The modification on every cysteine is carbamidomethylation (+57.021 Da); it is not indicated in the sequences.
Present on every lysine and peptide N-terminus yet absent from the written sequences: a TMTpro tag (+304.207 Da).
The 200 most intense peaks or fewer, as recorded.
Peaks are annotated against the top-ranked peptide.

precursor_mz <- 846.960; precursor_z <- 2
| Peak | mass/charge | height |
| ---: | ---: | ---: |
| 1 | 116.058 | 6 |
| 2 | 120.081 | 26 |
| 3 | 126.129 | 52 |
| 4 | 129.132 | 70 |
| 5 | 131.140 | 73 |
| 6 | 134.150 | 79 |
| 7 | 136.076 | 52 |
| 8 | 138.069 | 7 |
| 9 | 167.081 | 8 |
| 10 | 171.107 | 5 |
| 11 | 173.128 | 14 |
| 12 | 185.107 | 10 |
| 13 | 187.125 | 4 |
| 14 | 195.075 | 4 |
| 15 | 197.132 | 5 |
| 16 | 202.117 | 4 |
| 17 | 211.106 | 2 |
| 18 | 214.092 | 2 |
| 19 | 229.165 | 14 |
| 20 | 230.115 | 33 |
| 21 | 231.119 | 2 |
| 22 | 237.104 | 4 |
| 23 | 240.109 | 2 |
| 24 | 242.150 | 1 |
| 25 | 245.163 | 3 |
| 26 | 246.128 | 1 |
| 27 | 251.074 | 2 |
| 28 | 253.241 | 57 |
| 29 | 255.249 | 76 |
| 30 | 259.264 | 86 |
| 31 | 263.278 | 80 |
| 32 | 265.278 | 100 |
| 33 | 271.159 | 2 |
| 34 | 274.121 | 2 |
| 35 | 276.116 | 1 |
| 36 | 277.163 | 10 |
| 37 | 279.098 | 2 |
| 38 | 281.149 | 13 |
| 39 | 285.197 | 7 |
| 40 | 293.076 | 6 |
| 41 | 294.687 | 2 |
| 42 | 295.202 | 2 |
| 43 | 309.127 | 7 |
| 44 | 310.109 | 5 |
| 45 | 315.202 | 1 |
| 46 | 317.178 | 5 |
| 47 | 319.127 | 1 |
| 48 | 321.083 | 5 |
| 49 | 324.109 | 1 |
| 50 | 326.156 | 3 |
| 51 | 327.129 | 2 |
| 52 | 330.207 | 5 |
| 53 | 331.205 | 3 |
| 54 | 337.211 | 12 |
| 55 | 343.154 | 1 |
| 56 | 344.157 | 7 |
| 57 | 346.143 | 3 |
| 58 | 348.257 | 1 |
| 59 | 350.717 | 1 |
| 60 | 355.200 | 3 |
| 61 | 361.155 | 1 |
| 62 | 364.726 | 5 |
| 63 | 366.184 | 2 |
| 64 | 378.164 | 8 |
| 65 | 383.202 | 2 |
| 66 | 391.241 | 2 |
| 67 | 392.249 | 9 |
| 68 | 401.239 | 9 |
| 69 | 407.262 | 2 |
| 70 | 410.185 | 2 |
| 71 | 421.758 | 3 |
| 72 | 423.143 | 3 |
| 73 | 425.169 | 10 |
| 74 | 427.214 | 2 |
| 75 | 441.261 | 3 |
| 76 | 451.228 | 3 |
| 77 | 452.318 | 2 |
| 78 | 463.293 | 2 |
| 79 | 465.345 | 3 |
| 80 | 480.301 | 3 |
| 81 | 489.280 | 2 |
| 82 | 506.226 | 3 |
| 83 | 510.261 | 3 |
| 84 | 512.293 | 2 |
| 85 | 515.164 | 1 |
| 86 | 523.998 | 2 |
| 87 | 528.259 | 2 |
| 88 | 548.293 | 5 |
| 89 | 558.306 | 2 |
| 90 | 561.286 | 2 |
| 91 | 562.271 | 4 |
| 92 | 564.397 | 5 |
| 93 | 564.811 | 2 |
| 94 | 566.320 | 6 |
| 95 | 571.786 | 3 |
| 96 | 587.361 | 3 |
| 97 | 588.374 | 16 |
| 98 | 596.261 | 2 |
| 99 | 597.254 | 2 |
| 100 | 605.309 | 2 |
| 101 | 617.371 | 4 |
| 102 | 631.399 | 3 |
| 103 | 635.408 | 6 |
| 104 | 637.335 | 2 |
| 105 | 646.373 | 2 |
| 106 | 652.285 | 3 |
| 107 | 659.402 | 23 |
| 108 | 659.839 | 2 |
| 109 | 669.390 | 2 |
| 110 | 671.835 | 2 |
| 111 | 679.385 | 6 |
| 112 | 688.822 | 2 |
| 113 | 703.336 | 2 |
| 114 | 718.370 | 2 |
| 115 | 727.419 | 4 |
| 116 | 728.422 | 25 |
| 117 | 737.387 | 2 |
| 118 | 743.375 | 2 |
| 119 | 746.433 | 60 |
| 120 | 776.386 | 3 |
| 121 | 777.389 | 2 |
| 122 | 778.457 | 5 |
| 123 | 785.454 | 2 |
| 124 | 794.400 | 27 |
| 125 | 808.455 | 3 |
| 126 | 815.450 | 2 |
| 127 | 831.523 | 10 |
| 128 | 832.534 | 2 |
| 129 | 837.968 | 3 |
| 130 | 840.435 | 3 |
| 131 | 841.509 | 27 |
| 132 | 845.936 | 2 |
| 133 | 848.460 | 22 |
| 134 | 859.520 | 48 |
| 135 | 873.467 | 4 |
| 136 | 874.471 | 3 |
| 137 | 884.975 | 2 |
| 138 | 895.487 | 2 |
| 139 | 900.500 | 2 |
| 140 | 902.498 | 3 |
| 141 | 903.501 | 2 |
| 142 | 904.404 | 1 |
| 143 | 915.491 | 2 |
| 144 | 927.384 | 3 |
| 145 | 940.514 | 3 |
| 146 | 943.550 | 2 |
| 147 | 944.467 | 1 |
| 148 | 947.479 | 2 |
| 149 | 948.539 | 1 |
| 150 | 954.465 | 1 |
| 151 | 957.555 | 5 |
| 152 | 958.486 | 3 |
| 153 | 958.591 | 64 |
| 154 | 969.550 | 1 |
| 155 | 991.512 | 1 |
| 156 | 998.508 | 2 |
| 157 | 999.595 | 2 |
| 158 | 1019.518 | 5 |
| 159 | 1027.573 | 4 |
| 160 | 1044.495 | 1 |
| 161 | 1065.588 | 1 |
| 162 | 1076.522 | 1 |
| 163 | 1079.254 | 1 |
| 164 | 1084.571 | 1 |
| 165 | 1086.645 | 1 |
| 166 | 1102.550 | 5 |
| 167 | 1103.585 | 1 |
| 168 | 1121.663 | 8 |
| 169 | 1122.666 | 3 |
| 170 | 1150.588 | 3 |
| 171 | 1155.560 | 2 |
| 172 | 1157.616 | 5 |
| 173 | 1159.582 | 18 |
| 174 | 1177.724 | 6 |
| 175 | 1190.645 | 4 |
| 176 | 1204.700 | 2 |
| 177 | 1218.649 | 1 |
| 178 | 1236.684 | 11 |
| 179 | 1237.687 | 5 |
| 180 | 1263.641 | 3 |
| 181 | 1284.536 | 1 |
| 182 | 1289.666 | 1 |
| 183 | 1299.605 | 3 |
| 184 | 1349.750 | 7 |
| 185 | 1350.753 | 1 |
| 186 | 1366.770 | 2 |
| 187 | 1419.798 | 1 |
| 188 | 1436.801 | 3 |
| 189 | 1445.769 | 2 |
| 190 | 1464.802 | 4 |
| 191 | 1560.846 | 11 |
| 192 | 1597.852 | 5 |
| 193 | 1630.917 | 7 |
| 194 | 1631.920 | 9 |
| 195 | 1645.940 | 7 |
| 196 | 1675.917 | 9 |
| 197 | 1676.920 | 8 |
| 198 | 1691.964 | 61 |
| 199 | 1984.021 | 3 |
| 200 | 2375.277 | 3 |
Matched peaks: 134.150: tag reporter, 131.140: tag reporter, 129.132: tag reporter, 958.591: b7, 746.433: b5, 136.076: immonium Y, 126.129: tag reporter, 859.520: b6, 230.115: y2, 841.509: b6-H2O, 728.422: b5-H2O, 659.402: b4, 588.374: b3, 1236.684: b9, 1560.846: b12, 831.523: a6, 392.249: b1, 378.164: int VYD, 1121.663: b8, 344.157: y3, 1349.750: b10, 1237.687: b9+i, 1122.666: b8+i, 837.968: prec-H2O^2, 355.200: int PVAS, 506.226: int YDLN, 832.534: a6+i, 327.129: y3-NH3, 231.119: y2+i, 947.479: y8, 1218.649: b9-H2O, 1350.753: b10+i
Candidates, best first:
1. SPVASIVYDLNPN (confident, 99%)
Bonds covered: 11 of 12; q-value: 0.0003; Peptide ends: one end was not made by the enzyme; Order taken from the database: P2-V3

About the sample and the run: Source species: Cricetulus griseus. The protease here was trypsin. The instrument used was timsTOF Pro.